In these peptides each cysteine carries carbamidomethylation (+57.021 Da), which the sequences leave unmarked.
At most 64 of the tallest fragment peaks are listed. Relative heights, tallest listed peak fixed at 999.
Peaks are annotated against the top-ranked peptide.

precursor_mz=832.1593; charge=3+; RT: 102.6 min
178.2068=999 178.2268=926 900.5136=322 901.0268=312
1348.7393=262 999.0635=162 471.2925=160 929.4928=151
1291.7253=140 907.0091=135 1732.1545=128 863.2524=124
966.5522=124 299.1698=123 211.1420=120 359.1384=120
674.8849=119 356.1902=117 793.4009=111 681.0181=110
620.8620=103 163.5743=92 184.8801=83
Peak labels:
966.5522	y7+
1291.7253	y10+
1348.7393	y11+
674.8849	y11++
900.5136	y15++
356.1902	b3+
299.1698	int LQG
Possible sequences:
#1 LNQLLLPLLQGPDITLSK(+114.04)LYK (moderate, 75%)
#2 LNQLLLPLLQGPDITLSKLYK(+114.04) (very weak, 15%)
Too few site-determining ions to place the modification firmly.
Protein's organism: Homo sapiens

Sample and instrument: Derived from Homo sapiens. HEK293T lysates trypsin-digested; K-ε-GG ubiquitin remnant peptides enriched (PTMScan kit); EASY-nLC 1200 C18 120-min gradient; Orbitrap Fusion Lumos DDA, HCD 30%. Experimental condition: strain: HEK293T; material: cells; genotype: mysterin RING finger mutant (H4014N) overexpression; extract: K-ε-GG ubiquitin remnant peptide enrichment. Proteins were proteolysed with trypsin. For these measurements the instrument was Orbitrap Fusion Lumos and fragmentation was done by HCD.